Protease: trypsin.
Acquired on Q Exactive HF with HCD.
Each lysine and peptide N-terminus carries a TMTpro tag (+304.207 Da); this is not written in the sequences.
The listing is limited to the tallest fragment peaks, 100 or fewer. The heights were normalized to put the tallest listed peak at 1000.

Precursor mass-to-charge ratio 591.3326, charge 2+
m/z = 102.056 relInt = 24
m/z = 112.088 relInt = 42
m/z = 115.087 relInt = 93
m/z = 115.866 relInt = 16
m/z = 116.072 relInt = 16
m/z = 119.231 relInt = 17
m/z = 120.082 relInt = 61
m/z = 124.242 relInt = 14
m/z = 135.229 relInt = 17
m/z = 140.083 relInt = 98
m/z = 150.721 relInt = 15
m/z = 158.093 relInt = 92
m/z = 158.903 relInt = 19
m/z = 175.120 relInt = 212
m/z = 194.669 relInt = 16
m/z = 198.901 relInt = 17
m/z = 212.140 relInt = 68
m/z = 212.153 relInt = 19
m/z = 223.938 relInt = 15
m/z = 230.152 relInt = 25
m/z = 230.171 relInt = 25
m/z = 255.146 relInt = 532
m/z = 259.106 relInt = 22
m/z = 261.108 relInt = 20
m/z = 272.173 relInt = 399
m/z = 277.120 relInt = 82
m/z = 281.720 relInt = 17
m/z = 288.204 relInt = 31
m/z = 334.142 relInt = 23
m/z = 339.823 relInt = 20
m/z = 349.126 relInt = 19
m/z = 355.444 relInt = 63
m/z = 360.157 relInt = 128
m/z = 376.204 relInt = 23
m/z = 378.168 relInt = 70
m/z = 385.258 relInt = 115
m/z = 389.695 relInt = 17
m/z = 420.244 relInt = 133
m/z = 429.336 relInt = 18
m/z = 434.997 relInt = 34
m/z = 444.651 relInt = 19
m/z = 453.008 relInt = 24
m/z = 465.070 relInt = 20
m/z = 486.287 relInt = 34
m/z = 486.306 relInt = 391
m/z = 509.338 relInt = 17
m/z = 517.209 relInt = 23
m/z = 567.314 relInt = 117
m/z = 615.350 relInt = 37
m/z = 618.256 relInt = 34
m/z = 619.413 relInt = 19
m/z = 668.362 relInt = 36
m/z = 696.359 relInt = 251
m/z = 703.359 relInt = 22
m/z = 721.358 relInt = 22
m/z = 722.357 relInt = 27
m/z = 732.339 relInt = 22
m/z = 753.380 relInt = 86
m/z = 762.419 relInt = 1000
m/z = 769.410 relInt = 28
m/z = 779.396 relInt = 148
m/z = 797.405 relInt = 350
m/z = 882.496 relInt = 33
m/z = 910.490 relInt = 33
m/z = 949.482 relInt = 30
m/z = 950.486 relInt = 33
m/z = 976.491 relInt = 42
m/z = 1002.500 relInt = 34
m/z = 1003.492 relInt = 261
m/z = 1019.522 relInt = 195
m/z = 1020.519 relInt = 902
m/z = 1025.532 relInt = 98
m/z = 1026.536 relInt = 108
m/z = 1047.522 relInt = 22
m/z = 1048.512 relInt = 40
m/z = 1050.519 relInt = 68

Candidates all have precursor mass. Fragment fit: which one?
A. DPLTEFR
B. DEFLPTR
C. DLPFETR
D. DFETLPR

Option D.

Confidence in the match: 99%
Labelled peaks: 102.06 imm E, 112.09 imm R-NH3, 120.08 imm F, 158.09 y1-NH3, 175.12 y1, 255.15 y2-NH3, 272.17 y2, 277.12 int FE, 360.16 int FET-H2O, 378.17 int FET, 385.26 y3, 420.24 b1, 486.31 y4, 567.31 b2, 615.35 y5, 668.36 a3, 696.36 b3, 762.42 y6, 769.41 a4, 779.40 b4-H2O, 797.41 b4, 882.50 a5, 910.49 b5